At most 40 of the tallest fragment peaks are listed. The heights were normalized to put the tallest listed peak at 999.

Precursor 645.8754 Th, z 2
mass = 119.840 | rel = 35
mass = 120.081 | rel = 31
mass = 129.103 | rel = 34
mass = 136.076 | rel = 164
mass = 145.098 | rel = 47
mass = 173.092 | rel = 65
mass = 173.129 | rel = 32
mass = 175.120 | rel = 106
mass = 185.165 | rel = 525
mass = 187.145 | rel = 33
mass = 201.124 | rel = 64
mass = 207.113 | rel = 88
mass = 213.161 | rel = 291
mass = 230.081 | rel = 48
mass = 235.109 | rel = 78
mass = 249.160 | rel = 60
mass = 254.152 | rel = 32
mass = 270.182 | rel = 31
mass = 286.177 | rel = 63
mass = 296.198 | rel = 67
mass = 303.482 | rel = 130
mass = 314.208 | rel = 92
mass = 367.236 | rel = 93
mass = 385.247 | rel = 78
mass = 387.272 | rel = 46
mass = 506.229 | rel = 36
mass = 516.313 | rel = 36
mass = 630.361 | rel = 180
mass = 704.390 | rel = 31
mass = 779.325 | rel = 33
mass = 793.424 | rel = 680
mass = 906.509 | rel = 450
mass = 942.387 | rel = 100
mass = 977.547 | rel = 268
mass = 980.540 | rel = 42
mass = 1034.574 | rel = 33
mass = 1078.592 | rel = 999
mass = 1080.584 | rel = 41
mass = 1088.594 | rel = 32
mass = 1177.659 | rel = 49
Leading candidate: IVTAIYNEVLR
How sure: very high, 99%
Modifications: none
Error: +1.5 ppm
Share of listed intensity explained: 83%
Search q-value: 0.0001
Annotation: 175.120 (y1); 387.272 (y3); 516.313 (y4); 630.361 (y5); 793.424 (y6); 906.509 (y7); 977.547 (y8); 1078.592 (y9); 1177.659 (y10); 213.161 (b2); 314.208 (b3); 385.247 (b4); 296.198 (b3-H2O); 367.236 (b4-H2O); 185.165 (a2); 145.098 (int(TA-CO)); 173.092 (int(TA)); 173.129 (int(VT-CO)); 201.124 (int(VT)); 286.177 (int(TAI)); 506.229 (int(YNEV)); 136.076 (Y immonium)

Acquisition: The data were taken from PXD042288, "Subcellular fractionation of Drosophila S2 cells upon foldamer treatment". Species of origin: Drosophila melanogaster. Experimental condition: material: cultured cells; medium: Schneider's Drosophila medium; time: 48 h. The enzyme used for digestion was trypsin. Mass spectrometer: Q Exactive HF. Fragmentation method: HCD.